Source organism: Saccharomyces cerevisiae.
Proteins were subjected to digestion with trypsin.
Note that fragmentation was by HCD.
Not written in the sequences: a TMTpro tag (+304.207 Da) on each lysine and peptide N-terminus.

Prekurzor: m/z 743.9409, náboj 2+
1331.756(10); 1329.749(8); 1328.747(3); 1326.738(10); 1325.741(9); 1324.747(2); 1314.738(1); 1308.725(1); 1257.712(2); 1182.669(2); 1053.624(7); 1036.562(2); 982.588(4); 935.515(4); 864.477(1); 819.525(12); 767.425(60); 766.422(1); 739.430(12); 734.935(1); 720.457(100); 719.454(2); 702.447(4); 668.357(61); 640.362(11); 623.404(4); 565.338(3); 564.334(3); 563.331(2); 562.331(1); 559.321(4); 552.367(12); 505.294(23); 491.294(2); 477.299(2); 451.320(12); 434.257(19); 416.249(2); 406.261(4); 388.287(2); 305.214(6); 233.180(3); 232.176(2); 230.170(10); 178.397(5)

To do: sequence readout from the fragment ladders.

The neutral mass of the precursor (m/z 743.9409, 2+) is 1485.867 Da.

Take water plus a proton (19.018) as the start and read the y series from the C-terminus:
y1 451.320: +432.302 = K(+304.21)
y2 552.367: +101.047 = T
y3 623.404: +71.037 = A
y4 720.457: +97.053 = P
y5 819.525: +99.068 = V
y6 982.588: +163.063 = Y
y7 1053.624: +71.036 = A
Step from the last y ion to MH+: 433.25 = E with the terminal +304.21

b-ion ladder, read starting at the N-terminus, from a single proton (1.007):
b1 434.257: +433.250 = E with the terminal +304.21
b2 505.294: +71.037 = A
b3 668.357: +163.063 = Y
b4 767.425: +99.068 = V
b5 864.477: +97.052 = P
b6 935.515: +71.038 = A
b7 1036.562: +101.047 = T
How far from the last b ion to MH+ minus water? 432.30 = K(+304.21)

Matched peptide: EAYVPATK. Calculated mass: 1485.869 Da.

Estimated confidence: secure
Fragment assignments:
tag ion 305.214
a1+ 406.261
b1+ 434.257
y1+ 451.320
a2+ 477.299
b2+ 505.294
y2+ 552.367
y3+ 623.404
a3+ 640.362
b3+ 668.357
y4-H2O+ 702.447
y4+ 720.457
precursor-H2O++ 734.935
a4+ 739.430
b4+ 767.425
y5+ 819.525
b5+ 864.477
b6+ 935.515
y6+ 982.588
b7+ 1036.562
y7+ 1053.624